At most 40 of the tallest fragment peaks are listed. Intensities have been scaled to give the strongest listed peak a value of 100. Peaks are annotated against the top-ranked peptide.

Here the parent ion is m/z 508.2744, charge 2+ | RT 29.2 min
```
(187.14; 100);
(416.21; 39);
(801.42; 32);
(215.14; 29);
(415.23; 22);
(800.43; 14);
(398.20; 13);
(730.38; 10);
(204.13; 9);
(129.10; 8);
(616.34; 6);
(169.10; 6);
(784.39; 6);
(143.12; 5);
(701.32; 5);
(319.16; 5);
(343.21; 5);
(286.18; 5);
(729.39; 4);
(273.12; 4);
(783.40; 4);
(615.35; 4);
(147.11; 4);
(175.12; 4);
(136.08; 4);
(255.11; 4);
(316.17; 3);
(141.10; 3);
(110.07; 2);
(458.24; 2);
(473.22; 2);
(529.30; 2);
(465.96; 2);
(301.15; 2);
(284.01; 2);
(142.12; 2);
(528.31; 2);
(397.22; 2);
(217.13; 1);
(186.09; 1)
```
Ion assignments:
* 147.11 = y1
* 204.13 = y2
* 319.16 = y3
* 416.21 = y4
* 529.30 = y5
* 616.34 = y6
* 730.38 = y7
* 801.42 = y8
* 215.14 = b2
* 286.18 = b3
* 129.10 = y1-H2O
* 301.15 = y3-H2O
* 398.20 = y4-H2O
* 783.40 = y8-H2O
* 784.39 = y8-NH3
* 187.14 = a2
* 186.09 = internal AN
* 255.11 = internal ANS-H2O
* 273.12 = internal ANS
Possible peptides: {"TLANSLPN[+0.9840]GK": "favoured, 80%", "TLAN[+0.9840]SLPNGK": "outside chance, 15%"}
Positional isomers that this scan does not fully resolve.
Measured neutral mass: 1014.534 Da

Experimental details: organism=Homo sapiens. Proteolysis: trypsin. The fragments were produced by HCD.